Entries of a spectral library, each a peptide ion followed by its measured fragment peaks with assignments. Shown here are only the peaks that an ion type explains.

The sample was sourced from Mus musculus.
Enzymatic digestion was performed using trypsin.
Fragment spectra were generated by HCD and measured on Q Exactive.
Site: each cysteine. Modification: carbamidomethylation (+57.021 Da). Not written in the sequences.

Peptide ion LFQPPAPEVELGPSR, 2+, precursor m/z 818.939
(624.833, 100) [y12 2+]
(1248.658, 60) [y12]
(983.515, 26) [y9]
(1151.608, 26) [y11]
(233.165, 15) [a2]
(492.261, 10) [y9 2+]
(261.159, 9) [b2]
(680.359, 7) [y13-NH3 2+]
(1054.566, 7) [y10]
(266.150, 6) [internal PPA]
(679.853, 6) [y13-H2O 2+]
(389.220, 6) [b3]
(276.134, 5) [internal FQ]
(416.225, 5) [y4]
(169.097, 5) [internal PA]
(529.312, 4) [y5]
(757.422, 4) [y7]
(576.308, 4) [y11 2+]
(1359.697, 3) [y13-NH3]
(1231.641, 2) [y12-NH3]
(141.102, 2) [internal PA-CO]
(658.355, 2) [y6]
(195.112, 2) [internal PP]
(209.092, 1) [internal PE-H2O]
(227.103, 1) [internal PE]
(399.200, 1) [y4-NH3]
(1230.659, 1) [y12-H2O]
P(correct): 99%